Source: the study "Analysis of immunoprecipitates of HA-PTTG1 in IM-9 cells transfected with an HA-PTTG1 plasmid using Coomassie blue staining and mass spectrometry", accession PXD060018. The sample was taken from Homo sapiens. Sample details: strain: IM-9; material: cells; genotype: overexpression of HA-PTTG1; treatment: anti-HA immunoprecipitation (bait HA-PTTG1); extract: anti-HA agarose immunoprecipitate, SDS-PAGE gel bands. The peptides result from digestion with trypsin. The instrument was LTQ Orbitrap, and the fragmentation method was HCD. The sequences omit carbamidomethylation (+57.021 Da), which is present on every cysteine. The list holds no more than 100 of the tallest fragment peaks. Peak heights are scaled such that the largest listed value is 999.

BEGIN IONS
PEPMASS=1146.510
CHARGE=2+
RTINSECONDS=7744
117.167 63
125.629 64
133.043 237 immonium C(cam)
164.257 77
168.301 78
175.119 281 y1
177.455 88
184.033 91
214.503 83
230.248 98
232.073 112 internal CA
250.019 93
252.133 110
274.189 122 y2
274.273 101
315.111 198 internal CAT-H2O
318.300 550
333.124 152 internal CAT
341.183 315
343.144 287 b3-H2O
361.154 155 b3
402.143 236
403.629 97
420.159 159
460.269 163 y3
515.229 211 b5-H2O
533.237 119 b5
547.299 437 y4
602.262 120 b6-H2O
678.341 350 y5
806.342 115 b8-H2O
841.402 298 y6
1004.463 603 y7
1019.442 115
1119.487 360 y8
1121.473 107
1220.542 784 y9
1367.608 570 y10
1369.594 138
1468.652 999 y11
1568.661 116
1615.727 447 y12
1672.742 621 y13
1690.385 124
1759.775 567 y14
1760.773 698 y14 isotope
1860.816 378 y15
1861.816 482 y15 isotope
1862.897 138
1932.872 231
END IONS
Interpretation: LSCATSGFTFTDYYMSWVR, probability 99%
Modified residues: only the fixed ones; Monoisotopic mass: 2291.0027 Da; Share of listed intensity explained: 75%; Bonds covered: 16 of 18; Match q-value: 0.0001; Neutral mass: 2291.005 Da; Order taken from the database: L1-C3